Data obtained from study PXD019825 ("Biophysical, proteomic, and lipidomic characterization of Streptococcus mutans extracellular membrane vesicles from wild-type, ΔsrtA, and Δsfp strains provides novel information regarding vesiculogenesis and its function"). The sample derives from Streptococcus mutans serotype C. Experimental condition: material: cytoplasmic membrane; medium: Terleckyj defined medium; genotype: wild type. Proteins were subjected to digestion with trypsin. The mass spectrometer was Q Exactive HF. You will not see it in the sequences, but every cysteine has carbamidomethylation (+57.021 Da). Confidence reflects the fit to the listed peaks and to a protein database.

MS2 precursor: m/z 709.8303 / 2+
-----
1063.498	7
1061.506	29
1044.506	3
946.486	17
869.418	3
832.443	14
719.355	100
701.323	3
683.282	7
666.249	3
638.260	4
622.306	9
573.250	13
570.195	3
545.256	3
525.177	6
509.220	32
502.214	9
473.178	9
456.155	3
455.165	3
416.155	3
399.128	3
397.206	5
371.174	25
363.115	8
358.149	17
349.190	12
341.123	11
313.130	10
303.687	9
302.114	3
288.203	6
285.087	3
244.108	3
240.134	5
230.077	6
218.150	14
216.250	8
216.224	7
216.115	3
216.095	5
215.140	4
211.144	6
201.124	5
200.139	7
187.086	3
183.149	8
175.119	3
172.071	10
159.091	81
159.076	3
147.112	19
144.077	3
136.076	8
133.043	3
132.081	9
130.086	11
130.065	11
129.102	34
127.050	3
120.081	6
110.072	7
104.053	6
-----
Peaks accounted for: 147.11 -> y1, 218.15 -> y2, 349.19 -> y3, 509.22 -> y4, 622.31 -> y5, 719.36 -> y6, 832.44 -> y7, 946.49 -> y8, 1061.51 -> y9, 172.07 -> b2, 358.15 -> b3, 473.18 -> b4, 129.10 -> y1-H2O, 130.09 -> y1-NH3, 200.14 -> y2-H2O, 201.12 -> y2-NH3, 341.12 -> b3-NH3, 455.17 -> b4-H2O, 456.16 -> b4-NH3, 570.20 -> b5-NH3, 683.28 -> b6-NH3, 144.08 -> a2, 701.32 -> precursor-NH3^2, 183.15 -> internal LP-CO, 211.14 -> internal LP, 230.08 -> internal DN, 244.11 -> internal GW, 302.11 -> internal WD, 363.12 -> internal CMA, 371.17 -> internal PIC, 416.16 -> internal WDN, 502.21 -> internal PICM, 573.25 -> internal PICMA, 104.05 -> immonium M, 133.04 -> immonium C(cam), 159.09 -> immonium W
Best hit: NGWDNLPICMAK
Conf.: near certain
Elemental formula: C61H95N17O18S2 | Monoisotopic mass: 1417.6482 Da | Precursor mass error: -1.5 ppm | Share of listed intensity explained: 79% | Backbone bonds with an ion: 10 of 11 | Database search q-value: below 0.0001 | Taxon: Streptococcus mutans